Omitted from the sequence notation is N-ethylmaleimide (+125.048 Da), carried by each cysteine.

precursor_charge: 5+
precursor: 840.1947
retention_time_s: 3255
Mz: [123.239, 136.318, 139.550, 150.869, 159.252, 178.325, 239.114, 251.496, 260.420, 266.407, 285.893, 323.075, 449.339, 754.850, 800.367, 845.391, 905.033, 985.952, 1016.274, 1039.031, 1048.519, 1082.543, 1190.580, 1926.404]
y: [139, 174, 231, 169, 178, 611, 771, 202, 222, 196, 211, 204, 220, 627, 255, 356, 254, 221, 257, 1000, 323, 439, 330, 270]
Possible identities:
1) THPSGTTSTHPYASTYQTDSPLYRPPSSMGGSSILDSQGK 60%
2) another sequence or form 40%
Observed mass: 4195.937 Da
Fragment matches: 1039.031: y20++ | 239.114: b2 | 754.850: b15-H2O++ | 1082.543: y21++ | 845.391: b16++ | 1190.580: y23++ | 1048.519: y11

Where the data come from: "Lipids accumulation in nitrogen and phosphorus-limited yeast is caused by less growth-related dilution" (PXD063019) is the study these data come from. The study's record names Yarrowia lipolytica and Rhodotorula toruloides. The sample: strain: IFO0880; material: cells; method: label-free data-dependent acquisition, Orbitrap Fusion Lumos. Proteins were digested with trypsin. Frag. method: HCD.